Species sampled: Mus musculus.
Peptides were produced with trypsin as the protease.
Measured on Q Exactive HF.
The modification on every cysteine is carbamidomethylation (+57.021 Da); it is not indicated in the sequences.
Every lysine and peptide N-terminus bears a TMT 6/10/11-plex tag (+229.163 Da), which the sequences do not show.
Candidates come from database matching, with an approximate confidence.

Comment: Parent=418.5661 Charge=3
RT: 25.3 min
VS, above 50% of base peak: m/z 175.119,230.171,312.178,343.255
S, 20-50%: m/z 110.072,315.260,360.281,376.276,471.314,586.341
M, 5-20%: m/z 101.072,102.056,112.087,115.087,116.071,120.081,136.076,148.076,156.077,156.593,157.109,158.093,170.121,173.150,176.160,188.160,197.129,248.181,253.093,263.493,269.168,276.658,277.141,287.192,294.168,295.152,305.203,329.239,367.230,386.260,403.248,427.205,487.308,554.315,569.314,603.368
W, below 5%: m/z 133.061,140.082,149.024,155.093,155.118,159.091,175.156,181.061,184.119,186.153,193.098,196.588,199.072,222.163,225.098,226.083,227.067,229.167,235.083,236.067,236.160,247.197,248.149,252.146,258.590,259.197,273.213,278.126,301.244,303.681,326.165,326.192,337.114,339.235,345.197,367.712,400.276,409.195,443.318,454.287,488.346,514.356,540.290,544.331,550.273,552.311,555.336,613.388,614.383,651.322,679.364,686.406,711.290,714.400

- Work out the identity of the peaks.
  imm Q at 101.072, imm H at 110.072, imm R-NH3 at 112.087, y2++ at 156.593, y1-H2O at 157.109, y1-NH3 at 158.093, y1 at 175.119, DH-CO internal at 225.098, tag ion at 230.171, DH internal at 253.093, y2-H2O at 294.168, y2-NH3 at 295.152, y2 at 312.178, a1 at 315.260, y5-NH3++ at 326.165, b1 at 343.255, y3-H2O at 409.195, y3 at 427.205, a2 at 443.318, b2-NH3 at 454.287, b2 at 471.314, y4 at 540.290, b3-NH3 at 569.314, b3 at 586.341, y5-NH3 at 651.322, a4 at 686.406, b4 at 714.400

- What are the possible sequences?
  1. LQDQLDHR, firm

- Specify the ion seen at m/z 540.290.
  The ion observed at m/z 540.290 is y4. It represents the last 4 residues (LDHR), charge 1+.